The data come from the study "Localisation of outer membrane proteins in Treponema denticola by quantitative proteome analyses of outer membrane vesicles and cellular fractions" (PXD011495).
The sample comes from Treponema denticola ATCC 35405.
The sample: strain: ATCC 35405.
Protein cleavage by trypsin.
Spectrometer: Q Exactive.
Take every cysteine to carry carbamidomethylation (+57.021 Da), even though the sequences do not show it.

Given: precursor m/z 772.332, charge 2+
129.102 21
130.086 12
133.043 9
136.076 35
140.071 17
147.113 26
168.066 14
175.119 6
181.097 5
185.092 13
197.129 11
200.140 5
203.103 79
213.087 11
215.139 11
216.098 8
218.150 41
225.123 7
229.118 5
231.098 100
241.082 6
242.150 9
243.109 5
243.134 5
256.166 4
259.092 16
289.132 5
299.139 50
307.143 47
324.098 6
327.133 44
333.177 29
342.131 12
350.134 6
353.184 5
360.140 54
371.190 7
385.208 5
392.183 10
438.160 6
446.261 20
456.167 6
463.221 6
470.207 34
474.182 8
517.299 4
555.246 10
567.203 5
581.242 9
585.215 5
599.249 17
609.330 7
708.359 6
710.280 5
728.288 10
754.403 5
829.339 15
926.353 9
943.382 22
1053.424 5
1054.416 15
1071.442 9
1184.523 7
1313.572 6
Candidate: TEELQNTEEYCK (firm, 99%)
Mods: only the fixed ones
Chemical formula: C63H98N16O27S
Explained intensity: 65%
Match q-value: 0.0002
Measured neutral mass: 1542.649 Da
Stretches of unproven order: T1-E2
Explained peaks: {"129.102": "y1-18", "130.086": "y1-17", "133.043": "Imm-C(cam)", "136.076": "Imm-Y", "147.113": "y1", "203.103": "a2", "213.087": "b2-18", "215.139": "internal EL-28", "216.098": "internal NT", "225.123": "internal EL-18", "231.098": "b2", "241.082": "internal EE-18", "242.150": "internal LQ", "243.109": "internal QN", "243.134": "internal EL", "259.092": "internal EE", "289.132": "y2-18", "307.143": "y2", "342.131": "b3-18", "353.184": "internal ELQ-18", "360.140": "b3", "371.190": "internal ELQ", "470.207": "y3", "474.182": "internal NTEE", "581.242": "y4-18", "599.249": "y4", "710.280": "y5-18", "728.288": "y5", "829.339": "y6", "926.353": "y7-17", "943.382": "y7", "1053.424": "y8-18", "1054.416": "y8-17", "1071.442": "y8", "1184.523": "y9", "1313.572": "y10"}